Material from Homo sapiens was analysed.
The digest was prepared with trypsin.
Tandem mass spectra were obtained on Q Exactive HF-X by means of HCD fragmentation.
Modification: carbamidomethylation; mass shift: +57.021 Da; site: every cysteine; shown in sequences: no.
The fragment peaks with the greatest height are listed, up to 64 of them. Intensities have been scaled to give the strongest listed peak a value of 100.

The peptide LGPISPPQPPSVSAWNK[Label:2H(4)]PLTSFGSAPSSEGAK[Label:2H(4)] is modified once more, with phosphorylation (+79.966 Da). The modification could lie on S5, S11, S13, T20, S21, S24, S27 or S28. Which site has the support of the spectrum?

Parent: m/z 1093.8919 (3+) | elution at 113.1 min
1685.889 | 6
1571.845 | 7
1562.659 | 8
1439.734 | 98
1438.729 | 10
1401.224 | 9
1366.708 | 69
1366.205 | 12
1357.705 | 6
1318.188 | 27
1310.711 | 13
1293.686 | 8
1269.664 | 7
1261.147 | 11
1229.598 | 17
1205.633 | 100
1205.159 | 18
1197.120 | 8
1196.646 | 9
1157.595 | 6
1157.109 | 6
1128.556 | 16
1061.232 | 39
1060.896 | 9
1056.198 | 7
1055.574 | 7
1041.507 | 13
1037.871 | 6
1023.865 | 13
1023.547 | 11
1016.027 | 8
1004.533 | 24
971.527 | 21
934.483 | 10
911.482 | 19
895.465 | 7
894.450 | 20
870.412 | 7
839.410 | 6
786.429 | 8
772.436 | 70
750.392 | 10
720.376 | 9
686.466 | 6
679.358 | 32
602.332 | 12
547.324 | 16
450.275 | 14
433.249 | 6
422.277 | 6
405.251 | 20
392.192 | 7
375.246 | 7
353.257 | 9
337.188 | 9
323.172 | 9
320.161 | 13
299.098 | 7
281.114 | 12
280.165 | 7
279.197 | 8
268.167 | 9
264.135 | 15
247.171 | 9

It is on S5, making the peptide LGPIS[Phospho]PPQPPSVSAWNK[Label:2H(4)]PLTSFGSAPSSEGAK[Label:2H(4)]. There is a fit between y24(2+) at 1205.633, y26(2+) at 1318.188 and y27(2+) at 1366.708 and S5, and none between y24(2+) at 1205.633, y26(2+) at 1318.188 and y27(2+) at 1366.708 and S11. A fit to y24(2+) at 1205.633, y26(2+) at 1318.188 and y27(2+) at 1366.708 is obtained with S5 and not with S13. On the basis of y24(2+) at 1205.633, y27(2+) at 1366.708 and y15 at 1439.734, the site that fits is S5, not T20.

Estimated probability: 99%
Labelled peaks: 1205.633 [y24(2+)], 1439.734 [y15], 772.436 [b8-H3PO4], 1366.708 [y27(2+)], 1061.232 [prec-H3PO4(3+)], 679.358 [y7], 1318.188 [y26(2+)], 894.450 [y10], 1229.598 [y13], 547.324 [b6-H3PO4], 1128.556 [y12], 450.275 [b5-H3PO4], 1041.507 [y11], 1310.711 [b14-H3PO4], 1261.147 [y25-NH3(2+)], 750.392 [y8], 323.172 [int PPQ], 1196.646 [y24-H2O(2+)], 247.171 [int NK[Label:2H(4)]], 268.167 [b3], 720.376 [y15(2+)], 1401.224 [y28-H3PO4(2+)], 1197.120 [y24-NH3(2+)], 279.197 [y3], 786.429 [y16(2+)], 1056.198 [y31(3+)], 1269.664 [y25(2+)], 1571.845 [y16], 870.412 [b8], 1157.109 [y23(2+)], 1685.889 [y17], 433.249 [int WNK[Label:2H(4)]], 1357.705 [y27-H2O(2+)]